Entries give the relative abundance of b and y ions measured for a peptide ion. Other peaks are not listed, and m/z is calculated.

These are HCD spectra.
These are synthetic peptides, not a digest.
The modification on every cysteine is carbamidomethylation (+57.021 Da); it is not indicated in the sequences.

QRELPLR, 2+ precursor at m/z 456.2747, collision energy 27
175.12 100 y1
285.17 12 b2
312.68 16 b5++
385.26 49 y3
392.25 3 y6++
414.21 16 b3
498.34 29 y4
527.29 45 b4
627.38 46 y5
737.43 82 b6

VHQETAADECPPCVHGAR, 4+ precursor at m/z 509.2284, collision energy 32
175.12 3 y1
237.13 6 b2
298.15 1 b5++
298.49 6 y8+++
303.18 6 y3
333.66 2 b6++
350.17 3 y6++
351.83 2 y9+++
365.19 5 b3
369.18 1 b7++
398.70 32 y7++
426.70 2 b8++
440.24 8 y4
447.22 100 y8++
494.24 5 b4
527.24 11 y9++
539.30 6 y5
595.28 6 b5
666.32 15 b6
699.34 7 y6
737.36 8 b7
796.39 20 y7
852.38 7 b8
893.44 13 y8
981.43 4 b9

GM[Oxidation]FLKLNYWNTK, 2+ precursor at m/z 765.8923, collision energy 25
147.11 24 y1
205.06 51 b2
248.16 54 y2
352.13 100 b3
362.20 50 y3
465.22 37 b4
533.79 11 y8++
548.28 31 y4
585.29 3 b9++
590.33 9 y9++
593.31 6 b5
642.32 4 b10++
663.86 65 y10++
692.84 18 b11++
706.40 26 b6
711.35 27 y5
737.38 6 y11++
820.44 21 b7
825.39 61 y6
938.47 99 y7
983.50 27 b8
1066.57 76 y8
1169.58 19 b9
1179.65 26 y9
1283.62 15 b10
1326.72 24 y10
1384.67 12 b11